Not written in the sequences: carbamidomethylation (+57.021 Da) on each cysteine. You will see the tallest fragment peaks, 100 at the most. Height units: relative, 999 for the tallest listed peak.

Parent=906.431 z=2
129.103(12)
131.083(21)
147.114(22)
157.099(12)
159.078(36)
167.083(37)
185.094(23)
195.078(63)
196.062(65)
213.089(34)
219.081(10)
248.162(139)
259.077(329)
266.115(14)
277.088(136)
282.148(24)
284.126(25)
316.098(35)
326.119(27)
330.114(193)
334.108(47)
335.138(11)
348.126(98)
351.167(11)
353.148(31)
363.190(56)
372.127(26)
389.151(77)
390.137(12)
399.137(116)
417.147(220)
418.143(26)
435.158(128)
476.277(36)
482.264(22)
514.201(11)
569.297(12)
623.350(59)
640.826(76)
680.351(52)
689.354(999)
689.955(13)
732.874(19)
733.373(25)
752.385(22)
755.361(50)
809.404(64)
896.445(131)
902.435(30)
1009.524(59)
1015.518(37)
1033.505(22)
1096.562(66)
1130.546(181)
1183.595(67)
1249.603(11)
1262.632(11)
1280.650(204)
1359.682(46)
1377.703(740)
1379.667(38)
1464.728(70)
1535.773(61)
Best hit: EM[+15.9949]ASPPSSLSGEFLDTK
Conf.: confident
Competing matches: n/a
Theoretical neutral mass: 1810.8295 Da | Protein: Leukocyte immunoglobulin-like receptor subfamily B member 3 (LILRB3, O75022) | Neutral mass: 1810.847 Da | Residues whose order the peaks leave open: E1-M2
Peak labels:
m/z 147.114: y1
m/z 248.162: y2
m/z 363.190: y3
m/z 476.277: y4
m/z 623.350: y5
m/z 752.385: y6
m/z 809.404: y7
m/z 896.445: y8
m/z 1009.524: y9
m/z 1096.562: y10
m/z 1183.595: y11
m/z 1280.650: y12
m/z 640.826: y12++
m/z 1377.703: y13
m/z 689.354: y13++
m/z 1464.728: y14
m/z 732.874: y14++
m/z 1535.773: y15
m/z 277.088: b2
m/z 348.126: b3
m/z 435.158: b4
m/z 129.103: y1-H2O
m/z 1262.632: y12-H2O
m/z 1359.682: y13-H2O
m/z 680.351: y13-H2O++
m/z 213.089: b2-CH4SO
m/z 259.077: b2-H2O
m/z 284.126: b3-CH4SO
m/z 330.114: b3-H2O
m/z 417.147: b4-H2O
m/z 514.201: b5-H2O
m/z 131.083: AS-CO internal
m/z 157.099: SP-CO internal
m/z 159.078: AS internal
m/z 167.083: SP-H2O internal
m/z 185.094: SP internal
m/z 219.081: M[+15.9949]A internal
m/z 282.148: SPP internal
m/z 482.264: PPSSL internal
m/z 569.297: PPSSLS internal
m/z 733.373: y14++ 13C

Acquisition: The sample analysed here came from Homo sapiens. Proteins were digested with trypsin. Fragmentation = HCD.